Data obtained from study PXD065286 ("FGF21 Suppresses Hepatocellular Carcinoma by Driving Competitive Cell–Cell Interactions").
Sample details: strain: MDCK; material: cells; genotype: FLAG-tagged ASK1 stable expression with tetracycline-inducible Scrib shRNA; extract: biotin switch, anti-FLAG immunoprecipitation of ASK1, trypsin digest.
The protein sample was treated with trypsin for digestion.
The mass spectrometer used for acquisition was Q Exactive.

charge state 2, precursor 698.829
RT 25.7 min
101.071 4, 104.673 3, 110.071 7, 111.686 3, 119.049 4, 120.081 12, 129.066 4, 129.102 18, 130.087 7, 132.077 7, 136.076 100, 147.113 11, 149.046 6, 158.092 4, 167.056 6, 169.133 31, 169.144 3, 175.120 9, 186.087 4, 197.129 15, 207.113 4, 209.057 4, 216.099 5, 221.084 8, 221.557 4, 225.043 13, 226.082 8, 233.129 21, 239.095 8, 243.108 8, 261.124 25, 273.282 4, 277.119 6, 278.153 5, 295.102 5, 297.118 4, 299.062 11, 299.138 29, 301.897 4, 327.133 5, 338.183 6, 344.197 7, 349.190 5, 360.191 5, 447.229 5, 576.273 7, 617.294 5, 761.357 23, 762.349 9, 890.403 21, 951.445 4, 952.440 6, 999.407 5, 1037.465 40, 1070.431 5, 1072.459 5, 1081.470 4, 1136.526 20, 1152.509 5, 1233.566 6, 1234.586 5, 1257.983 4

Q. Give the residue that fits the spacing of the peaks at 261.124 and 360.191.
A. Spacing 99.067 -> valine (V), residue mass 99.068.

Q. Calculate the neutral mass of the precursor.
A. A neutral mass of 1395.643 Da follows from (m/z − 1.00728) × 2.

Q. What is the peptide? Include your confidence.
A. YPVFEGQETGNR (99%)

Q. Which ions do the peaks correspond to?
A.
ion	m/z
imm(Q)	101.071
imm(F)	120.081
imm(Y)	136.076
y1-NH3	158.092
internal PV-CO	169.133
y1	175.120
internal GQ	186.087
internal PV	197.129
a2	233.129
b2	261.124
internal FE	277.119
internal PVF	344.197
b3	360.191
y4	447.229
y5	576.273
y11++	617.294
y7	761.357
y8	890.403
y9	1037.465
y10	1136.526
y11	1233.566

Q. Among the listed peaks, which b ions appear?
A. b2 and b3.